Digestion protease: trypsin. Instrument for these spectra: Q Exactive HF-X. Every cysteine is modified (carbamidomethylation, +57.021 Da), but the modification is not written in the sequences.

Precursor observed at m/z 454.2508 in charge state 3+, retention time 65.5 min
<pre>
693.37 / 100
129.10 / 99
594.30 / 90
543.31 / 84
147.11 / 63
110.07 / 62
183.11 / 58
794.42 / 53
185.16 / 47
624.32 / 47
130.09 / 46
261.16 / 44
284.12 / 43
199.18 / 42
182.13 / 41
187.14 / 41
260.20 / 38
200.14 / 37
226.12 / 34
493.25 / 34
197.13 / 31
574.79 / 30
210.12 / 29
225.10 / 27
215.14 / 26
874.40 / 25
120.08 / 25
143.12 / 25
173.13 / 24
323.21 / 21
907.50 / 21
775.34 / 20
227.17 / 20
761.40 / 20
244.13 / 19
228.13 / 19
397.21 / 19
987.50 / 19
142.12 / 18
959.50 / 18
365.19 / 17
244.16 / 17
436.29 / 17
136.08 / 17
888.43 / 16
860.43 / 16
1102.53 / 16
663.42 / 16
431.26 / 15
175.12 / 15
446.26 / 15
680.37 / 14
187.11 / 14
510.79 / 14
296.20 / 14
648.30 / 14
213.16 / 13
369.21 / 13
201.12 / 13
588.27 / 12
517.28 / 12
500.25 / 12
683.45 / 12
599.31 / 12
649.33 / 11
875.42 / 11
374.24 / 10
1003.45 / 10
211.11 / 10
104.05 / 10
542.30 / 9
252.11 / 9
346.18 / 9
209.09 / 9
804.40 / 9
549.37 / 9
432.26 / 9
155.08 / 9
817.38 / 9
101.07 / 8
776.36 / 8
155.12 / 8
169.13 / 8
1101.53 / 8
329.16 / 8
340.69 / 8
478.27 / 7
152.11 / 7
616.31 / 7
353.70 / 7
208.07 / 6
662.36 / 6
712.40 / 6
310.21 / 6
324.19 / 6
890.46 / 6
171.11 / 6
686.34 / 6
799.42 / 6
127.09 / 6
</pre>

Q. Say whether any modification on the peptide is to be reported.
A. No, none.

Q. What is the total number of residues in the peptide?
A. Its length is 12 residues.

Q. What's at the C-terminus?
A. Residue: lysine (K).

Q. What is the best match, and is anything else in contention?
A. IVDRIDSMGLNK
Assignment confidence: very likely, 90%
Close rivals: none

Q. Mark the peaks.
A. {"y1": 147.11, "y2": 261.16, "y3": 374.24, "y4": 431.26, "y6": 649.33, "y9 2+": 517.28, "y10 2+": 574.79, "y11 2+": 624.32, "b2": 213.16, "b6": 712.40, "b7": 799.42, "b9": 987.50, "y1-H2O": 129.10, "y1-NH3": 130.09, "y2-NH3": 244.13, "y8-NH3": 860.43, "a2": 185.16, "a9": 959.50, "Imm-M": 104.05}

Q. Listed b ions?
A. b2, b6, b7 and b9.